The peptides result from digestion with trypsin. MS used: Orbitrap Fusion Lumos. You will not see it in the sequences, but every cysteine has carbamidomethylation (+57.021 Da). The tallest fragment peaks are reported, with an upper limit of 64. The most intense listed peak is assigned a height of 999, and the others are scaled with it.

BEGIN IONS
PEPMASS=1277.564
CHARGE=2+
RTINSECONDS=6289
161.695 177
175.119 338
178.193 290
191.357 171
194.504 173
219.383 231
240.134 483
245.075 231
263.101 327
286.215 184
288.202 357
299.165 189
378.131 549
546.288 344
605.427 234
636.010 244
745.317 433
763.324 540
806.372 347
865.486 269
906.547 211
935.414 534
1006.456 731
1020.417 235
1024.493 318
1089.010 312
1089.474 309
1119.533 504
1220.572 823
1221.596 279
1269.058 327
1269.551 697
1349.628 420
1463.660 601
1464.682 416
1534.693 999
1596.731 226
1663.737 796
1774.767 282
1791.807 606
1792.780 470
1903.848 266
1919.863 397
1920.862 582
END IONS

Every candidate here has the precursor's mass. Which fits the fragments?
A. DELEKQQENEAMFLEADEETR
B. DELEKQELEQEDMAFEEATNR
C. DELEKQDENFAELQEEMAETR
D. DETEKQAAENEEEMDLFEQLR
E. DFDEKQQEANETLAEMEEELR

Option E, DFDEKQQEANETLAEMEEELR. b and y ions with a match: 2 for A, 2 for B, 2 for C, 3 for D and 20 for E.

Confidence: near certain, 99%
Matched peaks:
* 175.119 = y1
* 245.075 = internal DE
* 263.101 = b2
* 288.202 = y2
* 378.131 = b3
* 546.288 = y4
* 745.317 = b6-H2O
* 763.324 = b6
* 806.372 = y6
* 935.414 = y7
* 1006.456 = y8
* 1020.417 = b8
* 1024.493 = y17^2+
* 1089.010 = y18^2+
* 1119.533 = y9
* 1220.572 = y10
* 1269.058 = prec-NH3^2+
* 1269.551 = prec-NH3^2+ M+1
* 1349.628 = y11
* 1463.660 = y12
* 1534.693 = y13
* 1663.737 = y14
* 1774.767 = y15-NH3
* 1791.807 = y15
* 1919.863 = y16
* 1920.862 = y16 M+1